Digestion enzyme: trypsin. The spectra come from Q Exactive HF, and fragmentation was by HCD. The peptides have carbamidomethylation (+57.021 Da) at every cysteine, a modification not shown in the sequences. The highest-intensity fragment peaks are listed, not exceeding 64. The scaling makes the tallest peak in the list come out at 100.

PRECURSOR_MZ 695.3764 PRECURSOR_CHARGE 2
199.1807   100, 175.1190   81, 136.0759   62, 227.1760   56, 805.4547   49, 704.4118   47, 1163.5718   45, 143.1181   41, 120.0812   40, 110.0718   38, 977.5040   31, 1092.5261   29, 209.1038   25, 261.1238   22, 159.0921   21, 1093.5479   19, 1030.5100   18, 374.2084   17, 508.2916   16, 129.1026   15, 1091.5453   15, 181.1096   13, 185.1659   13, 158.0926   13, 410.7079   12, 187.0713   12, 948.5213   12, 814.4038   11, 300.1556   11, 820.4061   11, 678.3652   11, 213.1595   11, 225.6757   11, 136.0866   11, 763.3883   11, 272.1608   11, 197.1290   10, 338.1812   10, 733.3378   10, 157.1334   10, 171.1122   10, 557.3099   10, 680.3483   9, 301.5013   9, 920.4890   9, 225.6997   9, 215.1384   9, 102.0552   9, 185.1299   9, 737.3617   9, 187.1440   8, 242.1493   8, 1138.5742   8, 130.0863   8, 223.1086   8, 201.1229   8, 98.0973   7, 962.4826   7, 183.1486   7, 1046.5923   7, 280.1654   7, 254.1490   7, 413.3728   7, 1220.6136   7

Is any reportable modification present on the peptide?
Nope.

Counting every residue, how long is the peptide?
Residue count: 13.

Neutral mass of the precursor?
Result 1388.738 Da; calc: (m/z − 1.00728) × 2.

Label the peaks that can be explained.
136.0759 is Y immonium, 143.1181 is int(GL-CO), 157.1334 is int(LA-CO), 158.0926 is y1-NH3, 171.1122 is int(GL), 175.1190 is y1, 185.1299 is int(LA), 187.0713 is int(AD), 197.1290 is int(PV), 199.1807 is a2, 227.1760 is b2, 254.1490 is int(PVG), 300.1556 is int(LAD), 338.1812 is y2, 508.2916 is y4, 704.4118 is y6, 805.4547 is y7, 920.4890 is y8, 977.5040 is y9, 1092.5261 is y10, 1163.5718 is y11

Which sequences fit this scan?
1. LLADGDTPVGLYR - 99%

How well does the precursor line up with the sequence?
From the calculated m/z, 695.3723, an error of +5.9 ppm follows.